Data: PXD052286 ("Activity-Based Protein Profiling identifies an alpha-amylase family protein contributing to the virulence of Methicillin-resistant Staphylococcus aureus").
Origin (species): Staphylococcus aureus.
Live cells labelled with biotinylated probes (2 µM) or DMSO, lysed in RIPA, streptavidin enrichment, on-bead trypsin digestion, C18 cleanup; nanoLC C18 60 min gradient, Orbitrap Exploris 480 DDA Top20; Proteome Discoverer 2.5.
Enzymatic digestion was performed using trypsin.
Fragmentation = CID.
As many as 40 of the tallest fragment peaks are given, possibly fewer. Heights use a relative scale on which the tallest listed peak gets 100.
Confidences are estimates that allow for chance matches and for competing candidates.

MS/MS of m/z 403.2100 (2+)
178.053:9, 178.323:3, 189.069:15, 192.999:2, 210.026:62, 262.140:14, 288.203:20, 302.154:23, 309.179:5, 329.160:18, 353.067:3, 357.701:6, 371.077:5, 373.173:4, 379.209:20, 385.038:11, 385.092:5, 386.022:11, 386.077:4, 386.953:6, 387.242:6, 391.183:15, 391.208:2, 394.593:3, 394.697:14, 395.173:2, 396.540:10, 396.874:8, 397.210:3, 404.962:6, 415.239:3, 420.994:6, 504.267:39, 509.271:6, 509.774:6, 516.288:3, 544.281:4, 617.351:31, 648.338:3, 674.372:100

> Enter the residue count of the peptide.
It contains 7 residues.

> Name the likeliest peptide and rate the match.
{"MGLIEDK": "98%"}

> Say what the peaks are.
674.372 -> y6, 504.267 -> y4, 617.351 -> y5, 302.154 -> b3, 189.069 -> b2, 391.183 -> y3, 262.140 -> y2, 394.697 -> precursor-NH3^2, 387.242 -> a4, 309.179 -> y5^2, 544.281 -> b5, 373.173 -> y3-H2O, 415.239 -> b4, 516.288 -> a5

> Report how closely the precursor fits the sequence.
Error +0.4 ppm vs. calculated m/z 403.2098.

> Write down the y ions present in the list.
y2, y3, y4, y5 and y6.

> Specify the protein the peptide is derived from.
Uncharacterized protein SAV1226 (SAV1226, Q99UP2), residues 469 to 475.